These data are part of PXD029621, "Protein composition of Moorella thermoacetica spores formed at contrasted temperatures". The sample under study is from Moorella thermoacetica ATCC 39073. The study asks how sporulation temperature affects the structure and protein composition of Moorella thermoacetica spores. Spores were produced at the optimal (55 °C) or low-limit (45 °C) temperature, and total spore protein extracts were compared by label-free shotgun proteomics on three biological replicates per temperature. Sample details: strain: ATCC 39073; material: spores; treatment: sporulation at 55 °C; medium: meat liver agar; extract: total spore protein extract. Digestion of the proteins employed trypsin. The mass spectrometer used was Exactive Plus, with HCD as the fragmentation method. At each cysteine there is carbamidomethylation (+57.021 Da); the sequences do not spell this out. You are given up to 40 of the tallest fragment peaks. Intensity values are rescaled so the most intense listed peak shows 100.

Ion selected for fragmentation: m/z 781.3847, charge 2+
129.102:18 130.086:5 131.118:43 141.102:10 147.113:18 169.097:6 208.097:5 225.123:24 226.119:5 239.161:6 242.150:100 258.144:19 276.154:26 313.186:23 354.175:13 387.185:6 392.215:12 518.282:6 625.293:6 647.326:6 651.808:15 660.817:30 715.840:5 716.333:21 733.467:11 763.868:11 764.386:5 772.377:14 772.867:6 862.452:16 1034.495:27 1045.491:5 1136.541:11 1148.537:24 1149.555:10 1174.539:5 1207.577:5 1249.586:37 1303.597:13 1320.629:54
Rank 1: LQATNGDSKELEEK
Probability correct: 0.90
Other candidates: -
Modifications: none; Chemical formula: C64H108N18O27; Calculated mass: 1560.7631 Da; Error: -5.3 ppm; Intensity explained: 76%; From protein: Pyruvate, phosphate dikinase (Moth_0607, Q2RKV2); Order taken from the database: L1-Q2, G6-D7, S8-K9, L11-E12
Fragment matches: y1 = 147.113, y2 = 276.154, y4 = 518.282, y5 = 647.326, y7 = 862.452, y9 = 1034.495, y10 = 1148.537, y11 = 1249.586, y11²⁺ = 625.293, y12 = 1320.629, y12²⁺ = 660.817, b2 = 242.150, b3 = 313.186, y1-H2O = 129.102, y1-NH3 = 130.086, y2-H2O = 258.144, y3-H2O = 387.185, y12-NH3 = 1303.597, y12-H2O²⁺ = 651.808, y13-H2O²⁺ = 715.840, y13-NH3²⁺ = 716.333, b2-NH3 = 225.123, precursor-H2O²⁺ = 772.377, precursor-NH3²⁺ = 772.867